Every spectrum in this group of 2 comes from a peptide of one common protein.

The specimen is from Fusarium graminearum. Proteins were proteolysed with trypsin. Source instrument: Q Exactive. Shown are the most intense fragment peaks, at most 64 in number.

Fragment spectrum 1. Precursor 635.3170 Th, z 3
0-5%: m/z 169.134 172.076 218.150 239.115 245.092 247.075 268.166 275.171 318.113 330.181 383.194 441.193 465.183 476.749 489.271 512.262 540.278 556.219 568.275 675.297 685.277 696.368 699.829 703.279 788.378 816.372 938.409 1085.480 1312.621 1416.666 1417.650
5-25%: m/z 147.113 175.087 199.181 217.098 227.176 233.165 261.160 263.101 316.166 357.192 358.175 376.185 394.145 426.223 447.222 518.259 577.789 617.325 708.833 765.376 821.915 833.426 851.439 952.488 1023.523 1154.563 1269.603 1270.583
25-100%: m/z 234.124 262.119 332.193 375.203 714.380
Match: NFLLFDMATHPVADGGAK
Probability: 0.99
Annotated peaks: 147.11 = y1, 199.18 = internal LL-28, 218.15 = y2, 227.18 = internal LL, 233.17 = internal FL-28, 234.12 = a2, 239.12 = internal TH, 245.09 = b2-17, 247.08 = internal DM, 261.16 = internal FL, 262.12 = b2, 263.10 = internal FD, 268.17 = internal PVA, 275.17 = y3, 318.11 = internal DMA, 332.19 = y4, 357.19 = b3-18, 358.18 = b3-17, 375.20 = b3, 376.19 = internal LFD, 383.19 = internal PVAD, 394.15 = internal FDM, 426.22 = y9^2+, 441.19 = internal MATH, 447.22 = y5, 465.18 = internal FDMA, 476.75 = y10^2+, 489.27 = internal LLFD, 512.26 = y11^2+, 518.26 = y6, 577.79 = y12^2+, 617.33 = y7, 696.37 = y8-18, 699.83 = y14-18^2+, 708.83 = y14^2+, 714.38 = y8, 765.38 = y15^2+, 821.92 = y16^2+, 833.43 = y9-18, 851.44 = y9, 952.49 = y10, 1023.52 = y11, 1154.56 = y12, 1269.60 = y13, 1270.58 = b11-17, 1416.67 = y14

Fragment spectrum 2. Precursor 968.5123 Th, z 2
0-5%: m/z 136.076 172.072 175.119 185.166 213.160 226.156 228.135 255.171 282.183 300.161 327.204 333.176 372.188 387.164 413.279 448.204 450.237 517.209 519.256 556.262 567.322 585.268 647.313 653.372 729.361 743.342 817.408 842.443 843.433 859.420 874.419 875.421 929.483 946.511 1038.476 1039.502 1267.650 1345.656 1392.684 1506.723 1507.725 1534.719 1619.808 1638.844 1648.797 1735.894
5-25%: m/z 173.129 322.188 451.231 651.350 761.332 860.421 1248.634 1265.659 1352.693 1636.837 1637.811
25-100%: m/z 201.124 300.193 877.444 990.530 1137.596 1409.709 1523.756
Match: TVVLNGSQFLPESLEFR
Probability: 0.99
Annotated peaks: 172.07 = internal NG, 173.13 = a2, 175.12 = y1, 185.17 = internal VL-28, 201.12 = b2, 213.16 = internal VL, 228.14 = internal LN, 282.18 = b3-18, 300.19 = b3, 322.19 = y2, 327.20 = internal VLN, 372.19 = internal LNGS, 387.16 = internal NGSQ, 413.28 = b4, 451.23 = y3, 556.26 = internal PESLE, 567.32 = b6-17, 651.35 = y5, 860.42 = y7-17, 877.44 = y7, 929.48 = b9-17, 946.51 = b9, 990.53 = y8, 1137.60 = y9, 1248.63 = y10-17, 1265.66 = y10, 1352.69 = y11, 1392.68 = y12-17, 1409.71 = y12, 1506.72 = y13-17, 1507.73 = y13-17 isotope, 1523.76 = y13, 1619.81 = y14-17, 1636.84 = y14, 1735.89 = y15
Likely interfering peptide: SDVPKPSDFGLSNFEELYIPTDDGEK (3+, m/z 967.12): 333.18 = y3, 448.20 = y4, 761.33 = y7, 874.42 = y8

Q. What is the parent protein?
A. Vacuolar protein sorting-associated protein 74 (FUG_LOCUS356339, A0A4U9FDY5, Gibberella zeae).

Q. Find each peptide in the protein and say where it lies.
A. NFLLFDMATHPVADGGAK (259-276), TVVLNGSQFLPESLEFR (291-307).

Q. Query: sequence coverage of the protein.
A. covered=35; length=403 residues; coverage=9%